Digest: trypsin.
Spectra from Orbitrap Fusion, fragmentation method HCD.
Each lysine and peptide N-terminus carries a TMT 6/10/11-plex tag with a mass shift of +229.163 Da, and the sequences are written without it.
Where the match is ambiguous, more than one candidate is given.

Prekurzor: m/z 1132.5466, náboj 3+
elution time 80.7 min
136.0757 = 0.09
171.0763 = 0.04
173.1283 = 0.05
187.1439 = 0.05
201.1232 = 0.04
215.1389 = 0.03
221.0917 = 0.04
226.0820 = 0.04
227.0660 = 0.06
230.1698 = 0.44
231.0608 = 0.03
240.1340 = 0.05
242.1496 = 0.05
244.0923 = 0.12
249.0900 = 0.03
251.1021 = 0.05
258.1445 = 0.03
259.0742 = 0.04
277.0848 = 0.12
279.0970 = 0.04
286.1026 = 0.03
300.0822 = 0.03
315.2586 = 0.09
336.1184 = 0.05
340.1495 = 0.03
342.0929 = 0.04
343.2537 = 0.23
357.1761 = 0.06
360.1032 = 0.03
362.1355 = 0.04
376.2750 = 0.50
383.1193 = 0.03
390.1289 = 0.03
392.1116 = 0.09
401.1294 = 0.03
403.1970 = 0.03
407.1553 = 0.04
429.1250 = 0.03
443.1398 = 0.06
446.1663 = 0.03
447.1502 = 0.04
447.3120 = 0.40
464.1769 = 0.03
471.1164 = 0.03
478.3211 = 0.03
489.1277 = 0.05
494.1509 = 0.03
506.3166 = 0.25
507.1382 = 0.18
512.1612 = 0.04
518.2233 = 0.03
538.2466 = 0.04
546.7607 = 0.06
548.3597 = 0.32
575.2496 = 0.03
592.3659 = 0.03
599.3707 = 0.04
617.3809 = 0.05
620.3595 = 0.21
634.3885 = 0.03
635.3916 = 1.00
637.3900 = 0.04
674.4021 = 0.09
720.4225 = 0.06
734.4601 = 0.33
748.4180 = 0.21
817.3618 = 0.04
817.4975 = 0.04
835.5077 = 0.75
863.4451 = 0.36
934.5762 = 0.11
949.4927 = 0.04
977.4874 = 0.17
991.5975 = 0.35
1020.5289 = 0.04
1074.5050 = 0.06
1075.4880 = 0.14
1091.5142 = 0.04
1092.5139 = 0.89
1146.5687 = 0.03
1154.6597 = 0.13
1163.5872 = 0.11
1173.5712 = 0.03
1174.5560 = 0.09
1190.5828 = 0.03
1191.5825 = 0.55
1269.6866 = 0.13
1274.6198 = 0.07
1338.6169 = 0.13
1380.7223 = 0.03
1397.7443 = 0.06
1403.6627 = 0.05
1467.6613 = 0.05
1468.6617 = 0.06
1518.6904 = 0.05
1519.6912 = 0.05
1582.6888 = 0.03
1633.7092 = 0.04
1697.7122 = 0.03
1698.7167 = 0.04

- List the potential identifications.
  LYNQDNDVM[+15.9949]EDDSTLQDYGVTVSTAK
Estimated confidence: 99%

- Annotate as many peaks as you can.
  136.0757 [Y immonium] | 173.1283 [internal VT-CO] | 187.1439 [internal TL-CO] | 201.1232 [internal VT] | 215.1389 [internal TL] | 221.0917 [internal YG] | 230.1698 [intact tag] | 231.0608 [internal DD] | 240.1340 [internal GVT-H2O] | 242.1496 [internal LQ] | 244.0923 [internal QD] | 249.0900 [internal M[+15.9949]E-CO] | 251.1021 [internal DY-CO] | 258.1445 [internal GVT] | 259.0742 [internal M[+15.9949]E-H2O] | 277.0848 [internal M[+15.9949]E] | 279.0970 [internal DY] | 315.2586 [a1] | 336.1184 [internal DYG] | 342.0929 [internal EDD-H2O] | 343.2537 [b1] | 357.1761 [internal LQD] | 360.1032 [internal EDD] | 362.1355 [internal DVM[+15.9949]] | 376.2750 [y1] | 392.1116 [internal M[+15.9949]ED] | 407.1553 [internal QDY] | 447.3120 [y2] | 464.1769 [internal QDYG] | 478.3211 [a2] | 506.3166 [b2] | 507.1382 [internal M[+15.9949]EDD] | 548.3597 [y3] | 592.3659 [a3] | 617.3809 [y4-H2O] | 620.3595 [b3] | 635.3916 [y4] | 720.4225 [a4] | 734.4601 [y5] | 748.4180 [b4] | 817.4975 [y6-H2O] | 835.5077 [y6] | 863.4451 [b5] | 934.5762 [y7] | 949.4927 [a6] | 977.4874 [b6] | 991.5975 [y8] | 1074.5050 [b7-H2O] | 1075.4880 [b7-NH3] | 1092.5139 [b7] | 1154.6597 [y9] | 1163.5872 [a8] | 1173.5712 [b8-H2O] | 1174.5560 [b8-NH3] | 1191.5825 [b8] | 1269.6866 [y10] | 1274.6198 [b9-CH4SO] | 1338.6169 [b9] | 1380.7223 [y11-NH3] | 1397.7443 [y11] | 1403.6627 [b10-CH4SO] | 1467.6613 [b10] | 1468.6617 [b10 iso1] | 1518.6904 [b11-CH4SO] | 1519.6912 [b11-CH4SO iso1] | 1582.6888 [b11] | 1633.7092 [b12-CH4SO] | 1697.7122 [b12] | 1698.7167 [b12 iso1]

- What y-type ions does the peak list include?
  y1, y2, y3, y4, y5, y6, y7, y8, y9, y10 and y11.

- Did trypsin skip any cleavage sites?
  Count: 0.